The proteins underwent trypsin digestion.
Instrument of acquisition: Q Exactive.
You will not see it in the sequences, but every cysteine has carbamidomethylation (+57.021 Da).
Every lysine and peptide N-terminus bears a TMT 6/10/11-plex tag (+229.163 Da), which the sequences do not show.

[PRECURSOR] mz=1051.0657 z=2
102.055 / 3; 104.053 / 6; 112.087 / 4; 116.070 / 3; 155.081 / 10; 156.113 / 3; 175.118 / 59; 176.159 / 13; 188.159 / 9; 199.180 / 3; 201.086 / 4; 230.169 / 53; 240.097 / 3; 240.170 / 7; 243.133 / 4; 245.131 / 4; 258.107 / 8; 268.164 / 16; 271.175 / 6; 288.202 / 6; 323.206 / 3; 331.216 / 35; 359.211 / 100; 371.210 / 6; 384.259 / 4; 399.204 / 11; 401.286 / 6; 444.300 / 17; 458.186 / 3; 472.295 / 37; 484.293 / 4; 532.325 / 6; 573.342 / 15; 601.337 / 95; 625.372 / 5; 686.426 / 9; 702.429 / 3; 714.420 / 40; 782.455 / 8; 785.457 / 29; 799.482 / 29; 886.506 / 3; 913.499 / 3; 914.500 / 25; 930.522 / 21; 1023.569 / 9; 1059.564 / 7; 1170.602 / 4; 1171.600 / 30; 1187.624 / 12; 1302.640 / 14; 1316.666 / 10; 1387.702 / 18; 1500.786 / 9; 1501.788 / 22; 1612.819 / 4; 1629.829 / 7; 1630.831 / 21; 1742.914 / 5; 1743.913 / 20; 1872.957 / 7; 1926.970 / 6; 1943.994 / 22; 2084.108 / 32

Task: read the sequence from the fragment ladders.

The precursor's neutral mass is 2100.117 Da, given m/z 1051.0657 and charge 2+.

y fragments, read from the C-terminus, starting with one water and one proton (19.018):
y1 175.118: +156.100 = R
y2 288.202: +113.084 = L/I
y3 401.286: +113.084 = L/I
y4 532.325: +131.039 = M
y6 702.429: +170.104 = tentatively A + V, or G + L/I, order unknown
y7 799.482: +97.053 = P
y8 930.522: +131.040 = M
y9 1059.564: +129.042 = E
y10 1187.624: +128.060 = Q
y11 1316.666: +129.042 = E
y12 1387.702: +71.036 = A
y13 1500.786: +113.084 = L/I
y14 1629.829: +129.043 = E
y15 1742.914: +113.085 = L/I
From the last y ion to the whole peptide (MH+): 358.21 = E with the terminal +229.16

The b series is read from the N-terminus and starts from a proton (1.007):
b1 359.211: +358.204 = E with the terminal +229.16
b2 472.295: +113.084 = L/I
b3 601.337: +129.042 = E
b4 714.420: +113.083 = L/I
b5 785.457: +71.037 = A
b6 914.500: +129.043 = E
b8 1171.600: +257.100 = tentatively A + W, or C(+57.02) + P, or E + Q, order unknown
b9 1302.640: +131.040 = M

That gives ELELAEQEMP{170.104}MLLR; these steps do not settle the rest. I and L are not distinguished.

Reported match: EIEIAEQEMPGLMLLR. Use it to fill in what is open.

170.104: GL, 170.106 by calculation
Whole peptide: calculated 2100.116 Da, measured 2100.117.

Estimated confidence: very high, 99%
Marked peaks:
102.055 imm(E)
104.053 imm(M)
112.087 imm(R-NH3)
155.081 internal PG
175.118 y1
201.086 internal AE
230.169 intact tag
240.097 internal EQ-H2O
243.133 internal IE
245.131 internal LM
258.107 internal EQ
268.164 internal PGL
271.175 y2-NH3
288.202 y2
331.216 a1
359.211 b1
384.259 y3-NH3
399.204 internal MPGL
401.286 y3
444.300 a2
458.186 internal AEQE
472.295 b2
532.325 y4
573.342 a3
601.337 b3
625.372 internal PGLMLL
686.426 a4
702.429 y6
714.420 b4
782.455 y7-NH3
785.457 b5
799.482 y7
886.506 a6
913.499 y8-NH3
914.500 b6
930.522 y8
1059.564 y9
1170.602 y10-NH3
1171.600 b8
1187.624 y10
1302.640 b9
1316.666 y11
1387.702 y12
1500.786 y13
1629.829 y14
1742.914 y15